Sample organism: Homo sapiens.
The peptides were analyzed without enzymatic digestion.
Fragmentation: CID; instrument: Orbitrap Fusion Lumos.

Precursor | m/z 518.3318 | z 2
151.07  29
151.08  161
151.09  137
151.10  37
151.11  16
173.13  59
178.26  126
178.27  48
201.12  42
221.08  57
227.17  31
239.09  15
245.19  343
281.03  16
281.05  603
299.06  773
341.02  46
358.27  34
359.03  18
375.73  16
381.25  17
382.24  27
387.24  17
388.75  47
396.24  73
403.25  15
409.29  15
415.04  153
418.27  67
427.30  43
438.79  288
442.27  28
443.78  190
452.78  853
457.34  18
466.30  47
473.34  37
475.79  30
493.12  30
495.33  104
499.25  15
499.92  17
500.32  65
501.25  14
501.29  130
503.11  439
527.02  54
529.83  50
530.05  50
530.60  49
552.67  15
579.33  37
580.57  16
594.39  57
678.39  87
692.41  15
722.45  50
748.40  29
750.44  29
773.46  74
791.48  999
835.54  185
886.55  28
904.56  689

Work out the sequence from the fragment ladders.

With a charge of 2+, the precursor at m/z 518.3318 amounts to 1034.649 Da as a neutral molecule.

y-ion series, C-terminus onward, starting at 19.018 (water plus a proton):
y2 245.19: +226.17 = a mass that would fit L/I + L/I
y3 358.27: +113.08 = L/I
y4 457.34: +99.07 = V
y5 594.39: +137.05 = H
y6 722.45: +128.06 = Q
y7 835.54: +113.09 = L/I
Going from the last y ion to the whole peptide (MH+): 200.12 = possibly L/I + S, or T + V

b series, N-terminal end first, starting from the mass of a proton (1.007):
b2 201.12: +200.11 = possibly L/I + S, or T + V
b4 442.27: +241.15 = possibly L/I + Q
b5 579.33: +137.06 = H
b6 678.39: +99.06 = V
b7 791.48: +113.09 = L/I
b8 904.56: +113.08 = L/I
Delta mass, final b ion to full peptide (MH+ minus water): 113.09 = L/I

Reading, N- to C-terminus: [200.11 Da]LQHVLLL (unresolved stretches are given as masses). L is written for L/I.

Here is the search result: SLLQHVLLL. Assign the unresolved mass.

200.11 = SL (calculated 200.116)
The peptide's calculated mass is 1034.649 Da.

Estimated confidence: confident, 99%
Fragment ions: 173.13 a2; 201.12 b2; 227.17 y2-H2O; 245.19 y2; 358.27 y3; 387.24 b7-H2O²⁺; 396.24 b7²⁺; 418.27 y7²⁺; 442.27 b4; 443.78 b8-H2O²⁺; 452.78 b8²⁺; 457.34 y4; 466.30 y8-NH3²⁺; 579.33 b5; 594.39 y5; 678.39 b6; 722.45 y6; 773.46 b7-H2O; 791.48 b7; 835.54 y7; 886.55 b8-H2O; 904.56 b8